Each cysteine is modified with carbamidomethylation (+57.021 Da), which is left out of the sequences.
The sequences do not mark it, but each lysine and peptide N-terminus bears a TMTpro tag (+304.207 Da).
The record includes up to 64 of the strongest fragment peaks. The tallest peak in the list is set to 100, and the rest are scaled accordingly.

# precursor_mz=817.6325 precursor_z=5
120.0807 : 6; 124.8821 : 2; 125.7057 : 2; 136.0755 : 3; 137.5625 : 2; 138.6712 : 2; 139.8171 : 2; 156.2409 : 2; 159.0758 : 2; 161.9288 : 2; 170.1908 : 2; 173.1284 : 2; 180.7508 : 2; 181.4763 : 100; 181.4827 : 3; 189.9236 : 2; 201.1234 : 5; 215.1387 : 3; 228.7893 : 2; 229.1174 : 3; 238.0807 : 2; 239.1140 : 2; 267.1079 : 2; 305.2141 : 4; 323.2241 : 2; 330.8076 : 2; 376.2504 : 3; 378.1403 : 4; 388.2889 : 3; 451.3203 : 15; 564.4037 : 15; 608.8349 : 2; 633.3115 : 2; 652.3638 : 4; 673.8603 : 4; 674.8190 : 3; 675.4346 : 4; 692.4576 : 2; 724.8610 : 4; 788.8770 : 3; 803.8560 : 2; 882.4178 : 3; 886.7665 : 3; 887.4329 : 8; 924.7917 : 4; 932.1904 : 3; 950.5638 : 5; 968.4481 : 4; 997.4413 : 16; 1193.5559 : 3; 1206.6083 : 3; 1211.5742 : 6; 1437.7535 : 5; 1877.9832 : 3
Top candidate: AFEDDDITHVEGSVDPIRDIEIIHEELQLK
Confidence: probable
Formula: C168[13C]14H289N41[15N]4O60
Calculated monoisotopic mass: 4083.1298 Da
Matched intensity: 31%
Cleavages seen: 11 of 29
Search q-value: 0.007
Measured neutral mass: 4083.126 Da
Residues the ladder does not order: F2-E3, I7-T8, V10-E11, G12-E21, I22-L27
Fragment matches: 997.4413 (b6), 451.3203 (y1), 564.4037 (y2), 1211.5742 (b8), 120.0807 (F immonium), 675.4346 (y3-17), 305.2141 (cleaved tag), 652.3638 (b3), 1193.5559 (b8-18), 788.8770 (b11(2+)), 376.2504 (b1), 674.8190 (b9(2+)), 882.4178 (b5), 886.7665 (b21(3+)), 692.4576 (y3)

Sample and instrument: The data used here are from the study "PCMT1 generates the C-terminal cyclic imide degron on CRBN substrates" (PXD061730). Organisms in this study: Homo sapiens and Mus musculus. Sample details: run type: fraction series; material: hippocampus; tmt channels: wild type and Crbn knockout mice (4 each); fraction: 4. Proteins were digested with trypsin. Which instrument and fragmentation? Orbitrap Eclipse and HCD.